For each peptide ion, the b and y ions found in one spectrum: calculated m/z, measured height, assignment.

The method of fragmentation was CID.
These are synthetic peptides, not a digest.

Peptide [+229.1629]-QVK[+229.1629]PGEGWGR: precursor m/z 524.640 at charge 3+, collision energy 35
175.119	13	y1
232.140	2	y2
331.156	8	y6²⁺
358.229	20	b1
379.683	3	y7²⁺
407.781	74	b3²⁺
418.220	4	y3
456.308	6	b4²⁺
457.297	19	b2
475.241	51	y4
484.818	15	b5²⁺
549.340	83	b6²⁺
558.312	30	y8²⁺
577.850	41	b7²⁺
604.284	3	y5
607.846	81	y9²⁺
661.305	6	y6
670.890	38	b8²⁺
699.401	100	b9²⁺
758.358	42	y7
814.555	3	b3

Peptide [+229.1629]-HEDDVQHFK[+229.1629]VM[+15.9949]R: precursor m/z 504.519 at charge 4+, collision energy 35
175.119	3	y1
248.639	10	b2²⁺
306.153	13	b3²⁺
354.874	23	y6³⁺
363.666	43	b4²⁺
364.175	13	b7³⁺
367.229	10	b1
389.744	17	y4²⁺
397.560	10	y7³⁺
413.201	13	b5²⁺
421.223	3	y3
430.583	47	y8³⁺
463.278	47	y5²⁺
468.926	60	y9³⁺
477.230	23	b6²⁺
496.272	17	b2
531.808	100	y6²⁺
545.759	7	b7²⁺
550.282	7	y11³⁺
565.307	10	b10³⁺
595.837	40	y7²⁺
611.299	27	b3
614.319	13	b11³⁺
619.294	10	b8²⁺
645.371	7	y8²⁺
702.885	7	y9²⁺
726.326	47	b4
760.398	3	y10²⁺
824.919	3	y11²⁺
825.394	17	b5
953.453	10	b6

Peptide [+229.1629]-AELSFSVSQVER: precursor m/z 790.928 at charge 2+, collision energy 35
301.207	29	b1
304.162	4	y2
403.230	8	y3
430.250	100	b2
531.289	7	y4
543.334	52	b3
618.321	29	y5
630.366	53	b4
717.389	19	y6
777.434	30	b5
804.421	35	y7
864.466	44	b6
951.489	43	y8
963.535	28	b7
1038.521	94	y9
1050.567	21	b8
1151.605	76	y10
1178.625	19	b9
1277.694	22	b10
1280.648	49	y11
1406.736	48	b11

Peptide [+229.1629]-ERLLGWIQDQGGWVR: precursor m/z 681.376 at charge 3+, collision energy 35
230.637	9	y3²⁺
258.161	3	b2²⁺
274.187	3	y2
314.703	2	b3²⁺
359.213	3	b1
371.245	2	b4²⁺
399.755	4	b5²⁺
460.267	4	y3
473.230	6	y8²⁺
492.795	27	b6²⁺
515.314	4	b2
517.288	5	y4
549.337	26	b7²⁺
574.310	23	y5
613.366	27	b8²⁺
622.812	12	y10²⁺
651.323	2	y11²⁺
670.880	100	b9²⁺
702.368	91	y6
707.865	2	y12²⁺
734.909	12	b10²⁺
741.482	6	b4
763.420	10	b11²⁺
764.407	3	y13²⁺
791.931	35	b12²⁺
798.503	6	b5
817.395	28	y7
842.458	10	y14²⁺
884.970	46	b13²⁺
934.504	37	b14²⁺
945.454	47	y8
984.583	9	b6
1058.538	6	y9
1097.667	5	b7
1225.725	2	b8
1340.752	1	b9

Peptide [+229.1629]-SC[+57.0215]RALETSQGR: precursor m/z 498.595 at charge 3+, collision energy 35
175.119	10	y1
180.603	1	y3²⁺
232.140	4	y2
274.643	1	y5²⁺
317.202	21	b1
339.164	2	y6²⁺
352.689	11	b4²⁺
360.199	6	y3
395.706	8	y7²⁺
409.231	8	b5²⁺
431.225	3	y8²⁺
447.231	20	y4
473.753	45	b6²⁺
477.233	100	b2
509.275	2	y9²⁺
524.276	10	b7²⁺
548.279	48	y5
567.792	20	b8²⁺
589.291	8	y10²⁺
631.822	37	b9²⁺
633.334	19	b3
660.332	53	b10²⁺
677.321	25	y6
704.371	2	b4
790.405	12	y7
817.455	2	b5
861.442	11	y8

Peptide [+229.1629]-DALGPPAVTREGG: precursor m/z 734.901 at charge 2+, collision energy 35
345.197	52	b1
416.234	49	b2
418.204	3	y4
442.235	1	y9²⁺
519.252	8	y5
529.318	56	b3
562.807	11	y12²⁺
586.340	67	b4
604.353	25	b10²⁺
618.321	7	y6
668.875	24	b11²⁺
683.393	12	b5
689.358	5	y7
697.385	16	b12²⁺
780.445	2	b6
786.410	12	y8
851.482	26	b7
883.463	69	y9
940.485	100	y10
950.551	25	b8
1051.599	6	b9
1053.569	30	y11
1124.606	57	y12

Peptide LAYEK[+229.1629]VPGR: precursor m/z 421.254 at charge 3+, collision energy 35
175.119	2	y1
185.128	16	b2
329.193	57	y3
348.192	3	b3
393.263	14	y5²⁺
428.262	13	y4
457.785	21	y6²⁺
467.284	47	b6²⁺
477.234	3	b4
515.810	1	b7²⁺
539.316	100	y7²⁺
544.321	2	b8²⁺
574.835	20	y8²⁺